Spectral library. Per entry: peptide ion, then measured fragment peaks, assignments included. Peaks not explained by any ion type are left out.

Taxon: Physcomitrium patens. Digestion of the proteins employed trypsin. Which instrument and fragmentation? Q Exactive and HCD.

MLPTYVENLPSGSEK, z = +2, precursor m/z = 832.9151
<peaks>
• 104.053/17 immonium M
• 129.102/14 y1-H2O
• 136.076/29 immonium Y
• 171.112/33 int. PT-CO
• 181.097/14 int. PT-H2O
• 199.107/56 int. PT
• 217.137/71 a2
• 245.131/15 b2
• 344.160/31 int. PTY-H2O
• 362.171/21 int. PTY
• 420.207/14 y4
• 461.237/12 int. PTYV
• 590.281/11 int. PTYVE
• 604.294/100 y6
• 710.854/49 y13++
• 960.473/48 y9
• 1059.542/50 y10
• 1222.584/30 y11
• 1323.635/21 y12
• 1420.700/22 y13
</peaks>
Assignment confidence: 99%

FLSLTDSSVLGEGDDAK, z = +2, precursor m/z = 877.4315
<peaks>
• 120.081/100 immonium F
• 129.102/6 y1-H2O
• 201.122/16 y2-NH3
• 215.139/6 int. LT
• 218.150/7 y2
• 233.164/97 a2
• 261.160/50 b2
• 302.170/11 int. SLT
• 330.180/39 b3-H2O
• 333.177/10 y3
• 348.192/31 b3
• 448.202/5 y4
• 505.225/26 y5
• 691.289/46 y7
• 804.372/37 y8
• 903.441/14 y9
• 990.473/24 y10
• 1077.518/23 y11
• 1192.538/22 y12
• 1293.587/31 y13
</peaks>
Assignment confidence: 99%

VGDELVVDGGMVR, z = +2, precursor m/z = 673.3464
<peaks>
• 129.102/40 a2
• 272.124/47 b3
• 519.268/54 y5
• 634.297/61 y6
• 733.373/56 y7
• 832.430/100 y8
• 945.515/50 y9
</peaks>
Assignment confidence: 99%